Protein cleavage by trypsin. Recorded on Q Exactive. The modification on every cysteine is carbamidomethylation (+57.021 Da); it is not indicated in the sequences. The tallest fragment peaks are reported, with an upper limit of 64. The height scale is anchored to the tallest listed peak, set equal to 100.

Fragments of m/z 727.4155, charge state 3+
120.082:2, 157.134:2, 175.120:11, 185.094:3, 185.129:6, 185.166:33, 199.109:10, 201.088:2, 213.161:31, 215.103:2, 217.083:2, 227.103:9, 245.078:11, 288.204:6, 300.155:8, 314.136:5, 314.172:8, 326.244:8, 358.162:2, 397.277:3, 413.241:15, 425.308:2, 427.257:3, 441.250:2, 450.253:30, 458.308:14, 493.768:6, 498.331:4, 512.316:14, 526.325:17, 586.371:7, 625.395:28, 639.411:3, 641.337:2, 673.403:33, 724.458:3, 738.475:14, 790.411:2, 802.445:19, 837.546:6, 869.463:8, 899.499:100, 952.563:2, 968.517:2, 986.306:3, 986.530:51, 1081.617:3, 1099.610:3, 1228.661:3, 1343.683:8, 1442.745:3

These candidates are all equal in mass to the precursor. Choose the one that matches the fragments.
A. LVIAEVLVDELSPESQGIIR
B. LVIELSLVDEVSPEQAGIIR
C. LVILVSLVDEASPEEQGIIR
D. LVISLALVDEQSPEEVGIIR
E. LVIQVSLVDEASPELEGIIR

A (LVIAEVLVDELSPESQGIIR). The b and y ions that match come to 23 for A, 5 for B, 6 for C, 5 for D and 5 for E.

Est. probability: 99%
Marked peaks: 157.134 int(IA-CO); 175.120 y1; 185.094 int(SP); 185.129 int(IA); 185.166 a2; 199.109 int(PE-CO); 201.088 int(AE); 213.161 b2; 215.103 int(VD); 217.083 int(ES); 227.103 int(PE); 245.078 int(DE); 288.204 y2; 300.155 int(AEV); 314.136 int(SPE); 314.172 int(IAE); 326.244 b3; 358.162 int(DEL); 397.277 b4; 413.241 int(VIAE); 427.257 int(VLVD); 441.250 y8-H2O++; 450.253 y8++; 458.308 y4; 493.768 y9++; 498.331 a5; 526.325 b5; 586.371 y5; 625.395 b6; 673.403 y6; 738.475 b7; 802.445 y7; 837.546 b8; 899.499 y8; 952.563 b9; 968.517 y9-H2O; 986.530 y9; 1081.617 b10; 1099.610 y10; 1228.661 y11; 1343.683 y12; 1442.745 y13